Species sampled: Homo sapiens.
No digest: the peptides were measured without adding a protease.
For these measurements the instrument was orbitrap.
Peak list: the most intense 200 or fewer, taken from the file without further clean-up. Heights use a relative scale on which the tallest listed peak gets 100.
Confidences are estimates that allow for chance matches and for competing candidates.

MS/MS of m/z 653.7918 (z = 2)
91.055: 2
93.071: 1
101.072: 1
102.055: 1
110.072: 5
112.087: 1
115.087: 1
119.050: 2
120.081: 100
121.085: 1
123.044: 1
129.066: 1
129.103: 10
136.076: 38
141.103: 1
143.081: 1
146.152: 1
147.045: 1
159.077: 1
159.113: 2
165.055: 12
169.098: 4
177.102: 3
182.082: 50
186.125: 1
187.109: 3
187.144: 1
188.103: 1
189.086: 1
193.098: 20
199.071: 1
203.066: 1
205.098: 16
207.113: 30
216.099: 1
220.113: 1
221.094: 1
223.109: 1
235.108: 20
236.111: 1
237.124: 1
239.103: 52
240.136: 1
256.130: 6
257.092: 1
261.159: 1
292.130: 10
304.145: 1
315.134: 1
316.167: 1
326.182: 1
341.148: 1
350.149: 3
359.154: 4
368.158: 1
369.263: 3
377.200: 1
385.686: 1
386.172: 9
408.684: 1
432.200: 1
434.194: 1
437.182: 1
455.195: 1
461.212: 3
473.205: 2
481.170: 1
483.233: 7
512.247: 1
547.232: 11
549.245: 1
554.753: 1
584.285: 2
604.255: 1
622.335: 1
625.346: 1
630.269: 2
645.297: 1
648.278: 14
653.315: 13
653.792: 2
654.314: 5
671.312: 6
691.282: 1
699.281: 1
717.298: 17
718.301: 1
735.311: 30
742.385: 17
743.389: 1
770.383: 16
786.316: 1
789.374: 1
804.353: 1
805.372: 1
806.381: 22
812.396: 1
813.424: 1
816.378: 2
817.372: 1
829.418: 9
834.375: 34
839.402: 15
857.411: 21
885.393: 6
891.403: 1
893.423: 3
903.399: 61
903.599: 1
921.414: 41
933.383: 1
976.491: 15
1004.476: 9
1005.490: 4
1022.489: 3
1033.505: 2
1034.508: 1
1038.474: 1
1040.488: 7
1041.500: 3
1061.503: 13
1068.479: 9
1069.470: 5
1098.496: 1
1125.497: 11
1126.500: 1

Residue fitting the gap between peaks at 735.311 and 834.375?
The gap amounts to 99.064; the matching residue is valine (V) at residue mass 99.068.

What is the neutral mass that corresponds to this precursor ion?
1305.569 Da. Working: subtract the proton mass 1.00728 from the m/z, then multiply by 2.

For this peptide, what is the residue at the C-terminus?
Tyrosine (Y).

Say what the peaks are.
imm(Q) = 101.072; imm(R-NH3) = 112.087; imm(F) = 120.081; imm(F) 13C = 121.085; imm(Y) = 136.076; int. SV-CO = 159.113; int. SV-H2O = 169.098; int. FG-CO = 177.102; y1 = 182.082; int. SV = 187.109; int. TS = 189.086; int. FG = 205.098; int. SF-CO = 207.113; y2-H2O = 221.094; int. SF = 235.108; int. SF 13C = 236.111; y2 = 239.103; int. SFG = 292.130; b2 = 304.145; b6-H2O++ = 359.154; b6++ = 368.158; y3 = 386.172; b7-H2O++ = 408.684; b3 = 432.200; y4-H2O = 455.195; b8++ = 461.212; y4 = 473.205; b4-CH4SO = 483.233; b4 = 547.232; b5-H2O = 630.269; b5 = 648.278; parent++ = 653.792; b6-CH4SO = 671.312; b6-H2O = 717.298; b6-H2O 13C = 718.301; b6 = 735.311; b7-CH4SO = 770.383; a7 = 806.381; b7 = 834.375; b8-CH4SO = 857.411; a8 = 893.423; b8-H2O = 903.399; b8 = 921.414; b9-CH4SO = 1004.476; a9 = 1040.488; a9 13C = 1041.500; b10-CH4SO = 1061.503; b9 = 1068.479; b10 = 1125.497; b10 13C = 1126.500

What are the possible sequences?
RM(ox)QDTSVSFGY
Estimated confidence: 99%

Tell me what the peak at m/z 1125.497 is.
m/z 1125.497 is due to b10, that is, the first 10 residues (RMQDTSVSFG), charge 1+.